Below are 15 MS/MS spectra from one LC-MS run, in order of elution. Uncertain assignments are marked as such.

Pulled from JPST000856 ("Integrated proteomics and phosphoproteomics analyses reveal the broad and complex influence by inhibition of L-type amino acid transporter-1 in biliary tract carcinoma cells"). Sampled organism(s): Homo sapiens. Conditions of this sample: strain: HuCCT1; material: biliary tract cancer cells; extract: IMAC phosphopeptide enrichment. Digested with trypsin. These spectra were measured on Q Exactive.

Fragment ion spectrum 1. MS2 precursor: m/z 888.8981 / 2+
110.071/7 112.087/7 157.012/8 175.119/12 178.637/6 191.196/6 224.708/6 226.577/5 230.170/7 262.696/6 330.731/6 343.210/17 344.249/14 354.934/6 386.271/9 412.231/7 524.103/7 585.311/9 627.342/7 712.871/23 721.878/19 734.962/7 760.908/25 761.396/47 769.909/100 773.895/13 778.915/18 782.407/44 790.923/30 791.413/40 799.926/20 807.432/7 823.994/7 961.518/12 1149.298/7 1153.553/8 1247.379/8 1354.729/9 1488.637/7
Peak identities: 175.12 is y1 | 343.21 is y3 | 386.27 is b1 | 807.43 is b6 | 412.23 is y4-98 | 627.34 is b5-17 | 585.31 is b9-98^2+ | 110.07 is imm(H) | 112.09 is imm(R-17) | 230.17 is whole tag
Suggested sequence: [TMT6plex]-RGGSGYHS[Phospho]RS[Phospho]PAR
Confidence: probable
Cleavages seen: 4 of 12

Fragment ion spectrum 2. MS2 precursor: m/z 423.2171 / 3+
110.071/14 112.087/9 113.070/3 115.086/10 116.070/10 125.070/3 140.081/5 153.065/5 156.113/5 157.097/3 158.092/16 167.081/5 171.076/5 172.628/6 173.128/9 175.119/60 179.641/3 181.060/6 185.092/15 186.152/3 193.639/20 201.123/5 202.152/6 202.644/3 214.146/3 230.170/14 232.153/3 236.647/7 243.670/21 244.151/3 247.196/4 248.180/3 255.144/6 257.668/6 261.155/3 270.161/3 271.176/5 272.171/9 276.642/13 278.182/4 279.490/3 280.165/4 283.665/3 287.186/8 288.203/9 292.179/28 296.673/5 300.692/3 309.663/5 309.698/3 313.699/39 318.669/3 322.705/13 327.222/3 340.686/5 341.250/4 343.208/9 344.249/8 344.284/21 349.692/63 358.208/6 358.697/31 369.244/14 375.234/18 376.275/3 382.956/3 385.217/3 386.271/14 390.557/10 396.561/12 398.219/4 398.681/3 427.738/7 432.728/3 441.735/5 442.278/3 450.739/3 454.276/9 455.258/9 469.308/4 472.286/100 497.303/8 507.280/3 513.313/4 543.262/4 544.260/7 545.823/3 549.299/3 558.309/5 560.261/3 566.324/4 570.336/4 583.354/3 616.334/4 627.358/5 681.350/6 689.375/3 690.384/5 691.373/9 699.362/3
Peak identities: 175.12 is y1 | 288.20 is y2 | 375.23 is y3 | 472.29 is y4 | 236.65 is y4^2+ | 386.27 is b1 | 193.64 is b1^2+ | 257.67 is b2^2+ | 398.68 is b4^2+ | 158.09 is y1-17 | 271.18 is y2-17 | 358.21 is y3-17 | 454.28 is y4-18 | 455.26 is y4-17 | 497.30 is b2-17 | 583.35 is b3-98 | 292.18 is b3-98^2+ | 349.69 is b4-98^2+ | 398.22 is b5-98^2+ | 441.74 is b6-98^2+ | 390.56 is p-98^3+ | 157.10 is internal PS-28 | 167.08 is internal PS-18 | 173.13 is internal SI-28 | 185.09 is internal PS | 201.12 is internal SI | 112.09 is imm(R-17) | 230.17 is whole tag
Suggested sequence: [TMT6plex]-RQS[Phospho]DPSIR
Confidence: confident
Cleavages seen: 6 of 7

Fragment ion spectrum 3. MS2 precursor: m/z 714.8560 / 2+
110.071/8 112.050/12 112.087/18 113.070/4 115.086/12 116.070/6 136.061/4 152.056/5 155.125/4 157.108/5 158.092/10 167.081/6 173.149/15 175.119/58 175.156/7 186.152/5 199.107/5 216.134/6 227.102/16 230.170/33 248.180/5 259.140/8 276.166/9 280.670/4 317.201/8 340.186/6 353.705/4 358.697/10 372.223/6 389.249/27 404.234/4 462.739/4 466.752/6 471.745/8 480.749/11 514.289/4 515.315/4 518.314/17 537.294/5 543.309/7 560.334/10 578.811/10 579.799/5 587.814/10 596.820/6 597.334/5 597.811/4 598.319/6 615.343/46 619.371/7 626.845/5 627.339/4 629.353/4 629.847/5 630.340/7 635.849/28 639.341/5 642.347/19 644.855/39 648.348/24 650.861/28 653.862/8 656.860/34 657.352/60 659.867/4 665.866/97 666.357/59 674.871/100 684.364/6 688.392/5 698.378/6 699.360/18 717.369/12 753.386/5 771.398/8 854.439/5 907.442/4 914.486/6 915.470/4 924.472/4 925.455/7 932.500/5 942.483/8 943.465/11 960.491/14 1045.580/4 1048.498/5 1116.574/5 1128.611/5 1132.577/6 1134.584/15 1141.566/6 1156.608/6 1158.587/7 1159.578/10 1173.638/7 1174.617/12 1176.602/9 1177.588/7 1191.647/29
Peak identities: 175.12 is y1 | 276.17 is y2 | 389.25 is y3 | 615.34 is y5 | 317.20 is b1 | 404.23 is b2 | 560.33 is b3 | 157.11 is y1-18 | 158.09 is y1-17 | 259.14 is y2-17 | 372.22 is y3-17 | 597.33 is y5-18 | 598.32 is y5-17 | 684.36 is y6-98 | 771.40 is y7-98 | 543.31 is b3-17 | 629.35 is b4-18 | 630.34 is b4-17 | 358.70 is b5-98^2+ | 942.48 is b7-98 | 471.75 is b7-98^2+ | 1156.61 is b9-98 | 578.81 is b9-98^2+ | 665.87 is p-98^2+ | 340.19 is internal PEL | 112.09 is imm(R-17) | 230.17 is whole tag
Suggested sequence: [TMT6plex]-SSRSS[Phospho]PELTR
Confidence: confident
Cleavages seen: 7 of 9

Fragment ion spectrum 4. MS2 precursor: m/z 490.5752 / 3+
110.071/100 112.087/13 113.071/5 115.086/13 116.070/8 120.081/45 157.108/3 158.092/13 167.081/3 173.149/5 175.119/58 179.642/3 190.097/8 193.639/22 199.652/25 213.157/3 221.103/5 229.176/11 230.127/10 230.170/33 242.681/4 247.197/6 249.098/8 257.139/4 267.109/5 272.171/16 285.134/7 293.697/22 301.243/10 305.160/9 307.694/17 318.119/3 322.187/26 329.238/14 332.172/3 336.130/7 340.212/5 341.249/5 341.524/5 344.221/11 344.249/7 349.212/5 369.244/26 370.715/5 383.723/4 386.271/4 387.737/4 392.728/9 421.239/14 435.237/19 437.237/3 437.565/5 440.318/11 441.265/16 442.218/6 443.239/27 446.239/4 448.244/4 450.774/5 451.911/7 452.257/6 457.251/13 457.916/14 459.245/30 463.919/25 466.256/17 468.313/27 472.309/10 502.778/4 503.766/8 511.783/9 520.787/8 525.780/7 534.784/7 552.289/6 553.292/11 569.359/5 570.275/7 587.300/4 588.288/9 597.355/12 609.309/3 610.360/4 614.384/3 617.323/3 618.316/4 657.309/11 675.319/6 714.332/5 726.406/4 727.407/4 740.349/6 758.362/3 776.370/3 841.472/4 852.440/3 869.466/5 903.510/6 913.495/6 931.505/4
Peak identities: 175.12 is y1 | 322.19 is y2 | 459.25 is y3 | 230.13 is y3^2+ | 588.29 is y4 | 675.32 is y5 | 386.27 is b1 | 193.64 is b1^2+ | 614.38 is b3 | 307.69 is b3^2+ | 157.11 is y1-18 | 158.09 is y1-17 | 305.16 is y2-17 | 442.22 is y3-17 | 570.28 is y4-18 | 657.31 is y5-18 | 758.36 is y6-98 | 468.31 is b2-17 | 597.36 is b3-17 | 349.21 is b4-98^2+ | 392.73 is b5-98^2+ | 913.50 is b6-98 | 457.25 is b6-98^2+ | 525.78 is b7-98^2+ | 457.92 is p-98^3+ | 249.10 is internal EH-18 | 257.14 is internal HF-28 | 267.11 is internal EH | 285.13 is internal HF | 110.07 is imm(H) | 112.09 is imm(R-17) | 120.08 is imm(F) | 230.17 is whole tag
Suggested sequence: [TMT6plex]-RVET[Phospho]SEHFR
Confidence: probable
Cleavages seen: 7 of 8

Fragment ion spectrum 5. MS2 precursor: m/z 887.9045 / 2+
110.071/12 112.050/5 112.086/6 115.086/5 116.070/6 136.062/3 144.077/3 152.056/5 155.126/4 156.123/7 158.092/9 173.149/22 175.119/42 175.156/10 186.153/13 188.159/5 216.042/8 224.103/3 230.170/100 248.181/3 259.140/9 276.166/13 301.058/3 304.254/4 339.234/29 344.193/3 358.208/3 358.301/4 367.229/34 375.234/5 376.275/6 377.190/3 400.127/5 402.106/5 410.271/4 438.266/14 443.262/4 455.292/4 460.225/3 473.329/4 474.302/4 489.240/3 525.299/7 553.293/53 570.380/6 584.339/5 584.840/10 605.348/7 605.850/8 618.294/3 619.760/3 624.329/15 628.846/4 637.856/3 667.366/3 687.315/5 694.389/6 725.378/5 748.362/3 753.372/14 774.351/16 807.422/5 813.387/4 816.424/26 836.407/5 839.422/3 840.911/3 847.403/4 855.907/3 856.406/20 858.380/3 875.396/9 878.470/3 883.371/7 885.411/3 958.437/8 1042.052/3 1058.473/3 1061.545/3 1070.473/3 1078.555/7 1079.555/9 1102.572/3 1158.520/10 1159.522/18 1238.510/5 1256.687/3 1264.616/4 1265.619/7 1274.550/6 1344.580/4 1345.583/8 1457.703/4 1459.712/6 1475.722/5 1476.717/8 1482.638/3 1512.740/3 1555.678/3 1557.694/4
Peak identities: 175.12 is y1 | 276.17 is y2 | 375.23 is y3 | 474.30 is y4 | 774.35 is y6 | 875.40 is y7 | 367.23 is b1 | 438.27 is b2 | 553.29 is b3 | 624.33 is b4 | 753.37 is b5 | 1058.47 is b8 | 158.09 is y1-17 | 259.14 is y2-17 | 358.21 is y3-17 | 858.38 is y7-17 | 958.44 is y8-64 | 1158.52 is y10-64 | 1344.58 is y12-64 | 836.41 is b6-64 | 339.23 is a1 | 410.27 is a2 | 525.30 is a3 | 725.38 is a5 | 855.91 is p-64^2+ | 400.13 is internal GY[Phospho]V | 402.11 is internal TGY[Phospho] | 110.07 is imm(H) | 112.09 is imm(R-17) | 216.04 is imm(Y(ph)) | 230.17 is whole tag
Suggested sequence: [TMT6plex]-HADAEM[Oxidation]TGY[Phospho]VVTR
Confidence: probable
Cleavages seen: 12 of 12

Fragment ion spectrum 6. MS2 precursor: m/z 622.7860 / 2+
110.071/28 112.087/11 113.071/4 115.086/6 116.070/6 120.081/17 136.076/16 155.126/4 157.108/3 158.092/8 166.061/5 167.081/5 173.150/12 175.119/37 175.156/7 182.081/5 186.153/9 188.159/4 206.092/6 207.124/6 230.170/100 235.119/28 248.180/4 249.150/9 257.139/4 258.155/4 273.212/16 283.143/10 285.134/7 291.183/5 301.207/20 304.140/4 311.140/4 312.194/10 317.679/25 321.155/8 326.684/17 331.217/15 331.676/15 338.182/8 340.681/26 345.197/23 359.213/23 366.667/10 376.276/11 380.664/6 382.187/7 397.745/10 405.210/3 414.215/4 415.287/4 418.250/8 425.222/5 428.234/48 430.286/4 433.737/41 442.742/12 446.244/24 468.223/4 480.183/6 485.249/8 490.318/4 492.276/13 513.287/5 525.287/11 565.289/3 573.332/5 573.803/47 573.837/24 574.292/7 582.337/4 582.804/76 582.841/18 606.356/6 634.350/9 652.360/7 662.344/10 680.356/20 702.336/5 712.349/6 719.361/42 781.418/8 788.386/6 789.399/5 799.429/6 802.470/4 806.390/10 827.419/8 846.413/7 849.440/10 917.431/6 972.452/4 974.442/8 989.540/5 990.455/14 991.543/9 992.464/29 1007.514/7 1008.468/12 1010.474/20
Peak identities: 175.12 is y1 | 338.18 is y2 | 485.25 is y3 | 719.36 is y5 | 359.21 is b1 | 380.66 is b4^2+ | 157.11 is y1-18 | 158.09 is y1-17 | 321.16 is y2-17 | 468.22 is y3-17 | 702.34 is y5-17 | 788.39 is y6-98 | 428.23 is b2-98 | 525.29 is b3-98 | 662.34 is b4-98 | 331.68 is b4-98^2+ | 405.21 is b5-98^2+ | 331.22 is a1 | 573.80 is p-98^2+ | 382.19 is internal PHF | 110.07 is imm(H) | 112.09 is imm(R-17) | 120.08 is imm(F) | 136.08 is imm(Y) | 230.17 is whole tag
Suggested sequence: [TMT6plex]-ES[Phospho]PHFYR
Confidence: confident
Cleavages seen: 5 of 6

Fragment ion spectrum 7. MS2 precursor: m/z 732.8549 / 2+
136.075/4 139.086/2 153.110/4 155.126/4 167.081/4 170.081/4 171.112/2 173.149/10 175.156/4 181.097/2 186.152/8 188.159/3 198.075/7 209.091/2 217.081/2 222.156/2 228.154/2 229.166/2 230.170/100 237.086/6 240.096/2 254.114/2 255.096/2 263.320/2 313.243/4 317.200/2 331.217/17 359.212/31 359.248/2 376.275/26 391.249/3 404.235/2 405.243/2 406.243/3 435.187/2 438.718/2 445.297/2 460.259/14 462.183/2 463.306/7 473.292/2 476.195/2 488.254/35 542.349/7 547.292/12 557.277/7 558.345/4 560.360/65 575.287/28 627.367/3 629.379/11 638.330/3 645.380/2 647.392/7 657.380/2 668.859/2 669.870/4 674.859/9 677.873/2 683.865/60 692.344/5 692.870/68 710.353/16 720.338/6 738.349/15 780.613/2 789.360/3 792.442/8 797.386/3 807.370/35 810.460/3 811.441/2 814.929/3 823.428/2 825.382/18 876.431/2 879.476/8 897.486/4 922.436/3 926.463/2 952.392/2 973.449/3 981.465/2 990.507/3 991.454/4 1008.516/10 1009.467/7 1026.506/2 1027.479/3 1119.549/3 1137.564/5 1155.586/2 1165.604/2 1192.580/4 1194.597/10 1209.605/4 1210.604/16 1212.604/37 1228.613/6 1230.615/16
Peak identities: 376.28 is y1 | 463.31 is y2 | 560.36 is y3 | 359.21 is b1 | 488.25 is b2 | 575.29 is b3 | 738.35 is b4 | 359.25 is y1-17 | 445.30 is y2-18 | 542.35 is y3-18 | 629.38 is y4-98 | 792.44 is y5-98 | 879.48 is y6-98 | 1008.52 is y7-98 | 557.28 is b3-18 | 720.34 is b4-18 | 807.37 is b5-98 | 991.45 is b7-98 | 331.22 is a1 | 460.26 is a2 | 547.29 is a3 | 710.35 is a4 | 683.87 is p-98^2+ | 217.08 is internal ES | 136.08 is imm(Y) | 230.17 is whole tag
Suggested sequence: [TMT6plex]-EESYS[Phospho]PSK[TMT6plex]
Confidence: confident
Cleavages seen: 7 of 7

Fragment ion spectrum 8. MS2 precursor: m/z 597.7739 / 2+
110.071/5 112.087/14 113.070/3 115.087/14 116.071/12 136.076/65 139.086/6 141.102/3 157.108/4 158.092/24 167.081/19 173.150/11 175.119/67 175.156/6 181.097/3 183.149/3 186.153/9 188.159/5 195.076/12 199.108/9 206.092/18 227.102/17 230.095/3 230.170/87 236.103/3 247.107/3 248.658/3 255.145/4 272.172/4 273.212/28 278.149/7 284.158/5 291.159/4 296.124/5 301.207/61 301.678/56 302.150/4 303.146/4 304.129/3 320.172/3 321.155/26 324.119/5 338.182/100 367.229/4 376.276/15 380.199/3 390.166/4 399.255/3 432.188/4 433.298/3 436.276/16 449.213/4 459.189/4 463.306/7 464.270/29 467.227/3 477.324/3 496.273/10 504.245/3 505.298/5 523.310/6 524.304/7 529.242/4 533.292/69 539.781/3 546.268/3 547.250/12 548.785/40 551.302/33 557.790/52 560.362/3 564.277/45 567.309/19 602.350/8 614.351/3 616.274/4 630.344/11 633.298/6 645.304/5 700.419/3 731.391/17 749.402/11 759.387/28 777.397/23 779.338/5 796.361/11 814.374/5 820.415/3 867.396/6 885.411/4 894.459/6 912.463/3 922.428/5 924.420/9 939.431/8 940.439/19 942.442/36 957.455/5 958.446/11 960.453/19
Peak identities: 175.12 is y1 | 338.18 is y2 | 467.23 is y3 | 564.28 is y4 | 301.21 is b1 | 464.27 is b2 | 157.11 is y1-18 | 158.09 is y1-17 | 320.17 is y2-18 | 321.16 is y2-17 | 449.21 is y3-18 | 546.27 is y4-18 | 547.25 is y4-17 | 633.30 is y5-98 | 796.36 is y6-98 | 533.29 is b3-98 | 630.34 is b4-98 | 759.39 is b5-98 | 273.21 is a1 | 436.28 is a2 | 548.79 is p-98^2+ | 199.11 is internal PE-28 | 227.10 is internal PE | 390.17 is internal PEY | 112.09 is imm(R-17) | 136.08 is imm(Y) | 230.17 is whole tag
Suggested sequence: [TMT6plex]-AYS[Phospho]PEYR
Confidence: confident
Cleavages seen: 6 of 6

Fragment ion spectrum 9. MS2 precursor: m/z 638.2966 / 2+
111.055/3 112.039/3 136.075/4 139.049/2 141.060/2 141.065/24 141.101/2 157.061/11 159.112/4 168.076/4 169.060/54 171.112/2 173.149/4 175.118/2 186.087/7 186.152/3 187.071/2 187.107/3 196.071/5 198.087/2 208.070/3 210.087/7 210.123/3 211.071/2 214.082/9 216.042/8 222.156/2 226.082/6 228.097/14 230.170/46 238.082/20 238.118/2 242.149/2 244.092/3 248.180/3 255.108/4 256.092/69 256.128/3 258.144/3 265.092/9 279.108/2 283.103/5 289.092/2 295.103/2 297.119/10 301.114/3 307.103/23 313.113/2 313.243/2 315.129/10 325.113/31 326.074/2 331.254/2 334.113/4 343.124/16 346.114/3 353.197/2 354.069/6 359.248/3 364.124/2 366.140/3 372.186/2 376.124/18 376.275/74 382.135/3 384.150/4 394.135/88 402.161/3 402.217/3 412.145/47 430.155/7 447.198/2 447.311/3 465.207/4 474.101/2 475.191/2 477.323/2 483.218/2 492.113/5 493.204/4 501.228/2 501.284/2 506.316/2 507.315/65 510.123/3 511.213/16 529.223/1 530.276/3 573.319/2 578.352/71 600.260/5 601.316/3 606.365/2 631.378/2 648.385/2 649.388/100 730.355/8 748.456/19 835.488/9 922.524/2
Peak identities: 376.28 is y1 | 507.32 is y2 | 578.35 is y3 | 649.39 is y4 | 748.46 is y5 | 835.49 is y6 | 922.52 is y7 | 187.07 is b2 | 354.07 is b3 | 359.25 is y1-17 | 631.38 is y4-18 | 169.06 is b2-18 | 256.09 is b3-98 | 343.12 is b4-98 | 430.16 is b5-98 | 510.12 is b5-18 | 529.22 is b6-98 | 600.26 is b7-98 | 326.07 is a3 | 159.11 is internal SV-28 | 171.11 is internal VA | 187.11 is internal SV | 242.15 is internal VAA | 258.14 is internal SVA | 230.17 is whole tag
Suggested sequence: [Acetyl]-SGS[Phospho]SSVAAMK[TMT6plex]
Confidence: likely
Other contenders: [Acetyl]-S[Phospho]GSSSVAAMK[TMT6plex] (unlikely)
The site of the modification is ambiguous.

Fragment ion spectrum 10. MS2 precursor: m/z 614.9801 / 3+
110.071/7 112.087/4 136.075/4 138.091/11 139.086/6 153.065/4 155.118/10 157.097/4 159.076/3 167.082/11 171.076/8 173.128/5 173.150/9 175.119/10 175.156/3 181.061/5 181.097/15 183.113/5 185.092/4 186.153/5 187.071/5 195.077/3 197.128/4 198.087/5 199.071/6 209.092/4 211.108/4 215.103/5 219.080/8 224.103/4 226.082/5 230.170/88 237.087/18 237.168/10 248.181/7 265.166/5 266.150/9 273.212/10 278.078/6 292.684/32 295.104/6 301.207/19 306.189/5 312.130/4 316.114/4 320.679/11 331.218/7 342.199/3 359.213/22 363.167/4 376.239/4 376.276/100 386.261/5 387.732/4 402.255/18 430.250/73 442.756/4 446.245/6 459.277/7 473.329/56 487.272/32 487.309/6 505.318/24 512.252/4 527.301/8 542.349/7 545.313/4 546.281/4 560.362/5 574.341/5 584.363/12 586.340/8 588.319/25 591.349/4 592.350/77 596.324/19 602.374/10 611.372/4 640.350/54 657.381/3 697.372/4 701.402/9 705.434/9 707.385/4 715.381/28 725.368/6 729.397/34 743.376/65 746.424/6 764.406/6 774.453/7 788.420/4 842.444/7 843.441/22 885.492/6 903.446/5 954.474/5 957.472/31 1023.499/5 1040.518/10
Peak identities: 376.28 is y1 | 505.32 is y2 | 592.35 is y3 | 705.43 is y4 | 359.21 is b1 | 487.27 is b2 | 729.40 is b4 | 843.44 is b5 | 487.31 is y2-18 | 574.34 is y3-18 | 774.45 is y5-98 | 387.73 is y5-98^2+ | 954.47 is b6-17 | 1040.52 is b7-98 | 331.22 is a1 | 459.28 is a2 | 588.32 is a3 | 701.40 is a4 | 230.17 is whole tag
Suggested sequence: [TMT6plex]-EQELNQS[Phospho]ISEK[TMT6plex]
Confidence: confident
Cleavages seen: 8 of 10

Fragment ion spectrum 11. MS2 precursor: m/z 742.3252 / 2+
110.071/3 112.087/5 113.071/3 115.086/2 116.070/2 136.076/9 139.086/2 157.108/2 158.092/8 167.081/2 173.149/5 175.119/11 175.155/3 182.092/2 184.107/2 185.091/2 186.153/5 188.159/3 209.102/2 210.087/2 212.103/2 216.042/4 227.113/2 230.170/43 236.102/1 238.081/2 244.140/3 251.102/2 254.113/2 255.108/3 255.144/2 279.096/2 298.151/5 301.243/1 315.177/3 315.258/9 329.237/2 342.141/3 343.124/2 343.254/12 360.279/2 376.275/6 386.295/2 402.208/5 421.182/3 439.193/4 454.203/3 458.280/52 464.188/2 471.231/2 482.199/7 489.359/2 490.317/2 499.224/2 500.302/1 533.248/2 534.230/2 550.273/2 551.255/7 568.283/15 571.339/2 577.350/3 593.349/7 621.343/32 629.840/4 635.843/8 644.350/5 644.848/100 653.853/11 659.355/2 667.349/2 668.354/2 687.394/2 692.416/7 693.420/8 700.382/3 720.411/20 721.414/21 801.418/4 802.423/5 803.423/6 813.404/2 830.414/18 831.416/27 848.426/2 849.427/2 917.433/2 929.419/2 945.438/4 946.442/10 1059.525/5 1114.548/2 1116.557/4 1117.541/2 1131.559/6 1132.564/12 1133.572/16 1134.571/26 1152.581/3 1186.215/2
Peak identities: 175.12 is y1 | 343.25 is b1 | 458.28 is b2 | 621.34 is b3 | 720.41 is b4 | 157.11 is y1-18 | 158.09 is y1-17 | 244.14 is y2-98 | 315.18 is y3-98 | 402.21 is y4-98 | 315.26 is a1 | 593.35 is a3 | 692.42 is a4 | 112.09 is imm(R-17) | 136.08 is imm(Y) | 230.17 is whole tag
Suggested sequence: [TMT6plex]-LDYVPS[Phospho]SAS[Phospho]R
Confidence: likely
Other contenders: [TMT6plex]-LDYVPS[Phospho]S[Phospho]ASR (unlikely)
The site of the modification is ambiguous.

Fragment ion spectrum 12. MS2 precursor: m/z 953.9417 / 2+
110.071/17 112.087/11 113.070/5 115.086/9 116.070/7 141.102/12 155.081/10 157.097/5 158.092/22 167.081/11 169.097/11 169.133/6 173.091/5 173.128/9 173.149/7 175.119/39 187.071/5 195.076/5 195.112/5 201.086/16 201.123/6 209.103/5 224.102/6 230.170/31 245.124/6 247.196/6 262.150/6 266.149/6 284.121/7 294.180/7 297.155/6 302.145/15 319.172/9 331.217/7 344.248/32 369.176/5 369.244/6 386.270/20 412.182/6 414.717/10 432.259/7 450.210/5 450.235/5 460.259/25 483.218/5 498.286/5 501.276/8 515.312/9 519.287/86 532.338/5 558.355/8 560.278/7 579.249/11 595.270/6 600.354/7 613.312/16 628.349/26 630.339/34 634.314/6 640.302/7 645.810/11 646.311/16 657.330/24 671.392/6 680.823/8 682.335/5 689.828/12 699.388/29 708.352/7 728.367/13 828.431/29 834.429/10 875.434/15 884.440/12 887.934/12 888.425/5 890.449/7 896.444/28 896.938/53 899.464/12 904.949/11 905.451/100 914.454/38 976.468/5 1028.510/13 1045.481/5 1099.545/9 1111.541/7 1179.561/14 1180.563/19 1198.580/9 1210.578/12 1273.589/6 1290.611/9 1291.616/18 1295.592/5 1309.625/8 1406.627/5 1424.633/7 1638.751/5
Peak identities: 175.12 is y1 | 262.15 is y2 | 319.17 is y3 | 432.26 is y4 | 519.29 is y5 | 634.31 is y6 | 834.43 is y8 | 386.27 is b1 | 515.31 is b2 | 630.34 is b3 | 158.09 is y1-17 | 245.12 is y2-17 | 302.15 is y3-17 | 501.28 is y5-18 | 1179.56 is y11-98 | 498.29 is b2-17 | 613.31 is b3-17 | 1290.61 is b9-98 | 645.81 is b9-98^2+ | 904.95 is p-98^2+ | 112.09 is imm(R-17) | 230.17 is whole tag | 646.31 is b9-98^2+ iso1 | 1180.56 is y11-98 iso1
Suggested sequence: [TMT6plex]-REDS[Phospho]FESLDSLGSR
Confidence: probable
Other contenders: [TMT6plex]-REDSFES[Phospho]LDSLGSR (unlikely)
The site of the modification is ambiguous.
Cleavages seen: 10 of 13

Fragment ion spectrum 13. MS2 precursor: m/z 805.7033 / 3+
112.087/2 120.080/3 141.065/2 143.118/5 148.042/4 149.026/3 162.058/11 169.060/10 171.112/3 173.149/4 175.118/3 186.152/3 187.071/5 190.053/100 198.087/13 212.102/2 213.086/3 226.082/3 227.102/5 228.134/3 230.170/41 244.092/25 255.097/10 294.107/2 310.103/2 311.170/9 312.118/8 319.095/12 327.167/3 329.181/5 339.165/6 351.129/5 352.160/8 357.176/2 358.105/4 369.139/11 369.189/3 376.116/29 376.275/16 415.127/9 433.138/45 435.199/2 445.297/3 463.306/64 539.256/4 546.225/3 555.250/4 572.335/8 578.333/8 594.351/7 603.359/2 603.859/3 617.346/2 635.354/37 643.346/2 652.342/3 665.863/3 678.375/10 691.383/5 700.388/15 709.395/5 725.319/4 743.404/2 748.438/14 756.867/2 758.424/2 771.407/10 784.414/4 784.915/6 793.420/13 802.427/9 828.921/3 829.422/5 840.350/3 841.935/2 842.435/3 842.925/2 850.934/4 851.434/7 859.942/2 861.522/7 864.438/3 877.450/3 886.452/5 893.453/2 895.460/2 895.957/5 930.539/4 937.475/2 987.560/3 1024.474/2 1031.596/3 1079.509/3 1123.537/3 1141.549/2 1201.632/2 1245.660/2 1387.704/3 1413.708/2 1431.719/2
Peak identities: 376.28 is y1 | 463.31 is y2 | 578.33 is y3 | 635.35 is y4 | 748.44 is y5 | 861.52 is y6 | 190.05 is b1 | 319.10 is b2 | 376.12 is b3 | 433.14 is b4 | 546.23 is b5 | 445.30 is y2-18 | 617.35 is y4-18 | 930.54 is y7-98 | 1031.60 is y8-98 | 594.35 is y9-98^2+ | 700.39 is y11-98^2+ | 793.42 is y13-98^2+ | 850.93 is y14-98^2+ | 886.45 is y15-98^2+ | 255.10 is b2-64 | 312.12 is b3-64 | 358.11 is b3-18 | 369.14 is b4-64 | 415.13 is b4-18 | 162.06 is a1 | 143.12 is internal GL-28 | 169.06 is internal EG-18 | 171.11 is internal GL | 187.07 is internal EG | 213.09 is internal PD | 226.08 is internal EGG-18 | 227.10 is internal EP | 228.13 is internal GGL | 244.09 is internal EGG | 357.18 is internal EGGL | 369.19 is internal PDR | 112.09 is imm(R-17) | 230.17 is whole tag | 851.43 is y14-98^2+ iso1
Suggested sequence: [Acetyl]-M[Oxidation]EGGLADGEPDRTS[Phospho]LLGDSK[TMT6plex]
Confidence: likely
Other contenders: [Acetyl]-M[Oxidation]EGGLADGEPDRT[Phospho]SLLGDSK[TMT6plex] (unlikely)
The site of the modification is ambiguous.

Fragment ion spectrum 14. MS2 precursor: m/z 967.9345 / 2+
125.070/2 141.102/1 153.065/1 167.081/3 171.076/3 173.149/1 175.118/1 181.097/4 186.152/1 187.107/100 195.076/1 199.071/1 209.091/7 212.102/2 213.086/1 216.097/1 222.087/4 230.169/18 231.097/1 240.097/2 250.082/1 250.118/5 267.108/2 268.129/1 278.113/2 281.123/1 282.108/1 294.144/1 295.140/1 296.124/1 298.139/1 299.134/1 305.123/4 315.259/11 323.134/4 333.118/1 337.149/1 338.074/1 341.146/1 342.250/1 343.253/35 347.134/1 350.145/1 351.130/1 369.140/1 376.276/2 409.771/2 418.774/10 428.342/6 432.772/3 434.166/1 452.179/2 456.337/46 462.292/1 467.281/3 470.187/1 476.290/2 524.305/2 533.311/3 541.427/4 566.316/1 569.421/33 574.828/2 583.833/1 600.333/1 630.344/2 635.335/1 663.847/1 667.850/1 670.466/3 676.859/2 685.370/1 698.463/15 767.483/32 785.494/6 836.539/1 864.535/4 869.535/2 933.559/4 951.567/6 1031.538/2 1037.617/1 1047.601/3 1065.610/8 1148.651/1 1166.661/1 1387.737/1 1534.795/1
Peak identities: 187.11 is y2 | 343.25 is b1 | 456.34 is b2 | 569.42 is b3 | 698.46 is b4 | 298.14 is y3-18 | 767.48 is b5-98 | 864.54 is b6-98 | 951.57 is b7-98 | 1031.54 is b7-18 | 1065.61 is b8-98 | 1166.66 is b9-98 | 315.26 is a1 | 428.34 is a2 | 541.43 is a3 | 670.47 is a4 | 213.09 is internal TE-18 | 216.10 is internal NT | 231.10 is internal TE | 281.12 is internal PSN-18 | 299.13 is internal PSN | 230.17 is whole tag
Suggested sequence: [TMT6plex]-LIIES[Phospho]PSNTSS[Phospho]TEPA
Confidence: unlikely
Other contenders: [TMT6plex]-LIIES[Phospho]PSNTS[Phospho]STEPA (unlikely); [TMT6plex]-LIIES[Phospho]PSNTSST[Phospho]EPA (unlikely)
The site of the modification is ambiguous.

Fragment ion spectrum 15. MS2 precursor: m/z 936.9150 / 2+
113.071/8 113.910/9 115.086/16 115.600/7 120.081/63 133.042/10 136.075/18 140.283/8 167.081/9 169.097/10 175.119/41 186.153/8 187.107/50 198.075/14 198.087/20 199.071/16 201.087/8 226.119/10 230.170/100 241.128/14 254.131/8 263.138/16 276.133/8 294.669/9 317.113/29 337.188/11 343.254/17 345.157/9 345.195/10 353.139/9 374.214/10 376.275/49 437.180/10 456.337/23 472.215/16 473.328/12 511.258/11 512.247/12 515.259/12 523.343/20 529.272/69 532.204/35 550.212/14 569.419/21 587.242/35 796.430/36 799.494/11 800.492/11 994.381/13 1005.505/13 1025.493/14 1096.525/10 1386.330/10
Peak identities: 376.28 is y1 | 523.34 is y2 | 201.09 is b2 | 472.22 is b4 | 587.24 is b5 | 994.38 is b8 | 120.08 is imm(F) | 136.08 is imm(Y) | 230.17 is whole tag
Suggested sequence: [Acetyl]-GTRDDEYDY[Phospho]LFK[TMT6plex]
Confidence: possible
Other contenders: [Acetyl]-GTRDDEY[Phospho]DYLFK[TMT6plex] (possible)
The site of the modification is ambiguous.